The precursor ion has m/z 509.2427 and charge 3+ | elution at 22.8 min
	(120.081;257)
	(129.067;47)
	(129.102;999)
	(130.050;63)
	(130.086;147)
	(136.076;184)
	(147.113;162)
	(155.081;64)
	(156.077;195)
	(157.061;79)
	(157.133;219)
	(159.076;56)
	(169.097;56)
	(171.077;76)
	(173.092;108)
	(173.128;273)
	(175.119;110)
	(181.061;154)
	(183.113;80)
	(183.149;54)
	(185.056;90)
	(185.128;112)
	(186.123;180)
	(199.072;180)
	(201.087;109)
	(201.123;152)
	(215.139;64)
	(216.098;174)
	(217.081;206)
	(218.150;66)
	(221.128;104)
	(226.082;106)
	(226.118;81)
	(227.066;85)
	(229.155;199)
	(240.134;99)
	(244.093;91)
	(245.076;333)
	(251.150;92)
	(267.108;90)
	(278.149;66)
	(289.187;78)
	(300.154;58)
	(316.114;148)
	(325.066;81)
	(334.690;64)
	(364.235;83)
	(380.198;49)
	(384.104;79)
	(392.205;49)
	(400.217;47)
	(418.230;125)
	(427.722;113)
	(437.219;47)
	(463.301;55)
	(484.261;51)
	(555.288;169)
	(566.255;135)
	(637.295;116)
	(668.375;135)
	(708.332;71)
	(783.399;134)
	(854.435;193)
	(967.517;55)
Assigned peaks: {"147.113": "y1", "218.150": "y2", "289.187": "y3", "418.230": "y4", "555.288": "y5", "278.149": "y5^2", "668.375": "y6", "334.690": "y6^2", "783.399": "y7", "392.205": "y7^2", "854.435": "y8", "427.722": "y8^2", "967.517": "y9", "484.261": "y9^2", "244.093": "b2", "129.102": "y1-18", "130.086": "y1-17", "201.123": "y2-17", "400.217": "y4-18", "226.082": "b2-18", "227.066": "b2-17", "216.098": "a2", "300.154": "LAD internal", "316.114": "DEA internal"}
Peptide call: NEDEALADLHEAAK
Confidence: 0.99
Molecular formula: C63H100N18O26; Monoisotopic mass: 1524.7056 Da; Cleavages seen: 10 of 13; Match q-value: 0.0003

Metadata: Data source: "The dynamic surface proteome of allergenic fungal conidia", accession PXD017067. Conditions of this sample: organism: Alternaria alternata; material: resting conidia. Digested with trypsin. The data come from Q Exactive.